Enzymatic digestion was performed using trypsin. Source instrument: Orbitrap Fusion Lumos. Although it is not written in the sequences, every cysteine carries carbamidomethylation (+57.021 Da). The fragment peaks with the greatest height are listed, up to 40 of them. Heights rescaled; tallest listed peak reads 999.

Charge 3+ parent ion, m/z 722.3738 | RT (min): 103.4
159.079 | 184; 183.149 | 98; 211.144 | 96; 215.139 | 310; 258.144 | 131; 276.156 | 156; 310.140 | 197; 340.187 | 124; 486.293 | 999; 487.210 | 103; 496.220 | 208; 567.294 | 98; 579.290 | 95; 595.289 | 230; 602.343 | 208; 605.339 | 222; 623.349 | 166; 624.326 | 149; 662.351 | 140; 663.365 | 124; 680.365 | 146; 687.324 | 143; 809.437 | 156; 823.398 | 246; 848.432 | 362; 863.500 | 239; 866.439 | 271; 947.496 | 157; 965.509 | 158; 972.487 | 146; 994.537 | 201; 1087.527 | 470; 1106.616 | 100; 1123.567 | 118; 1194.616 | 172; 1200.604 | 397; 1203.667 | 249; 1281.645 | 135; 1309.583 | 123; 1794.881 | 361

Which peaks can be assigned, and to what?
y4 at 486.293, y8 at 1087.527, y9 at 1200.604, b7-H2O at 848.432, y14 at 1794.881, a2 at 215.139, b7 at 866.439, internal PPDWV at 595.289, y5-H2O at 605.339, internal PPDW at 496.220, internal PPD at 310.140, y5 at 623.349, b8 at 965.509, b8-H2O at 947.496, y6 at 809.437, y2 at 276.156, b6 at 680.365, y7 at 972.487, b6-H2O at 662.351, y10-H2O at 1281.645, y2-H2O at 258.144, internal PLE at 340.187, internal YWH at 487.210, internal PL-CO at 183.149, internal PL at 211.144

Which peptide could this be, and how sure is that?
EIKPPDWVLDYWHPLEK (confident, 99%)